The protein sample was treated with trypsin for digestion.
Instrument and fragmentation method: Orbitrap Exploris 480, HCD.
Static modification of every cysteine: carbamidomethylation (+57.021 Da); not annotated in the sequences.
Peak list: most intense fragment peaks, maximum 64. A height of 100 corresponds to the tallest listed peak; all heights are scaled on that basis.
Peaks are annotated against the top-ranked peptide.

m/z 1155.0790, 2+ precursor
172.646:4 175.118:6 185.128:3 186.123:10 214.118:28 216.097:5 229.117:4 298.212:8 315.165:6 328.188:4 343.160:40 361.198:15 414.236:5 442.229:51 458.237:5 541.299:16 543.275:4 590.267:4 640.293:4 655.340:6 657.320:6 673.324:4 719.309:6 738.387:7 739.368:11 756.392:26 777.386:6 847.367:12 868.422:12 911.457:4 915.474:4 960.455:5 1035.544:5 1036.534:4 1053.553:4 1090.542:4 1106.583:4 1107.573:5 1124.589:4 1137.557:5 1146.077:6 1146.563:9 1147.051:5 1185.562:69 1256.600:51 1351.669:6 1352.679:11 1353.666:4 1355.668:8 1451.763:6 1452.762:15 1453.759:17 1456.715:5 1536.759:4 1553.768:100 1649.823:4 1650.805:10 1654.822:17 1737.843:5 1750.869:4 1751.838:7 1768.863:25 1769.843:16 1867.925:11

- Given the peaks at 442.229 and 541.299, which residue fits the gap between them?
  The peaks are 99.070 apart, matching valine (V) with residue mass 99.068.

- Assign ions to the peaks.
  175.118 is y1 | 186.123 is a2 | 214.118 is b2 | 216.097 is internal-NT | 229.117 is internal-VE | 315.165 is a3 | 328.188 is internal-VEV | 343.160 is b3 | 361.198 is y2 | 414.236 is a4 | 442.229 is b4 | 541.299 is b5 | 590.267 is y4 | 655.340 is b6 | 719.309 is y5 | 756.392 is b7 | 777.386 is y13²⁺ | 847.367 is y6 | 960.455 is y7 | 1035.544 is b10-H2O | 1036.534 is b10-NH3 | 1053.553 is b10 | 1106.583 is b11-H2O | 1107.573 is b11-NH3 | 1124.589 is b11 | 1146.077 is p-H2O²⁺ | 1146.563 is p-NH3²⁺ | 1185.562 is y9 | 1256.600 is y10 | 1355.668 is y11 | 1456.715 is y12 | 1553.768 is y13 | 1654.822 is y14 | 1751.838 is y15-NH3 | 1768.863 is y15 | 1867.925 is y16

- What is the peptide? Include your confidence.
  NVEVVNTPTVAPQIQENDWR
Certainty: 99%
Runners-up: nothing close

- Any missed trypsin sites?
  It has none.

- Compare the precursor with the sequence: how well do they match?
  The mass error is -0.6 ppm, as the calculated m/z is 1155.0797.